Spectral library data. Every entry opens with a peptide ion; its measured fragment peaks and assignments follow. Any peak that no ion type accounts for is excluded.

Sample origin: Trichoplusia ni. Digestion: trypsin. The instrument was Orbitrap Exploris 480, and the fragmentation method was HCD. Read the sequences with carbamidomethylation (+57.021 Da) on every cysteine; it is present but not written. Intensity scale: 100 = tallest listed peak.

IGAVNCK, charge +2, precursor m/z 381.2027
648.314[100] [y6]
421.186[39] [y3]
307.143[28] [y2]
129.102[24] [y1-18]
147.113[18] [y1]
171.113[17] [b2]
520.256[15] [y4]
130.086[14] [y1-17]
591.294[14] [y5]
143.118[10] [a2]
404.161[8] [y3-17]
631.290[6] [y6-17]
503.228[5] [y4-17]
228.134[5] [int(GAV)]
242.151[4] [b3]
ID confidence: 99%

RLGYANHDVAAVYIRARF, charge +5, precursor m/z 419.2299
136.076[100] [Y immonium]
464.225[81] [b8^2+]
327.214[62] [b3]
498.292[52] [y8^2+]
413.239[46] [y6^2+]
462.774[33] [y7^2+]
640.858[29] [y11^2+]
533.809[28] [y9^2+]
549.279[26] [b10^2+]
513.759[22] [b9^2+]
583.346[21] [y10^2+]
490.277[21] [b4]
455.713[15] [b8-17^2+]
473.597[13] [y12^3+ iso1]
675.358[12] [b6]
270.192[11] [b2]
473.261[10] [y12^3+]
808.445[10] [y6-17]
462.284[10] [a4]
645.383[9] [y5-17]
299.219[9] [a3]
438.173[9] [int(ANHD)]
120.081[9] [F immonium]
ID confidence: 99%

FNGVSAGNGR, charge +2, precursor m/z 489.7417
561.274[100] [y6]
120.081[79] [F immonium]
717.364[51] [y8]
319.140[22] [b3]
262.118[21] [b2]
474.242[21] [y5]
831.406[17] [y9]
245.091[15] [b2-17]
403.204[13] [y4]
660.340[12] [y7]
301.130[5] [b3-18]
234.124[5] [a2]
271.140[4] [int(NGV)]
172.072[4] [int(NG)]
175.120[4] [y1]
386.175[4] [y4-17]
ID confidence: 99%

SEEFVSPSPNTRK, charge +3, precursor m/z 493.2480
189.087[100] [a2]
799.443[86] [y7]
217.082[70] [b2]
886.472[62] [y8]
615.359[54] [y5]
443.739[49] [y8^2+]
120.081[41] [F immonium]
400.225[41] [y7^2+]
702.391[37] [y6]
249.124[31] [int(EF-28)]
277.119[26] [int(EF)]
219.149[23] [int(FV-28)]
157.097[22] [int(SP-28)]
308.183[20] [y5^2+]
147.112[19] [y1]
346.124[19] [b3]
247.143[18] [int(FV)]
129.102[14] [y1-18]
334.176[12] [int(FVS)]
518.301[12] [y4]
985.550[11] [y9]
185.092[11] [int(SP)]
259.108[9] [int(EF-18)]
ID confidence: 99%

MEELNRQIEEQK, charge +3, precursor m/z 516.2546
129.102[100] [y1-18]
708.360[64] [y11^2+]
643.840[56] [y10^2+]
233.095[55] [a2]
147.113[54] [y1]
258.145[32] [y2-17]
130.086[30] [y1-17]
261.090[27] [b2]
275.171[20] [y2]
635.327[19] [y10-17^2+]
699.849[17] [y11-17^2+]
699.358[17] [y11-18^2+]
579.318[15] [y9^2+]
257.161[11] [y2-18]
386.204[11] [y3-18]
533.256[11] [y4]
ID confidence: 99%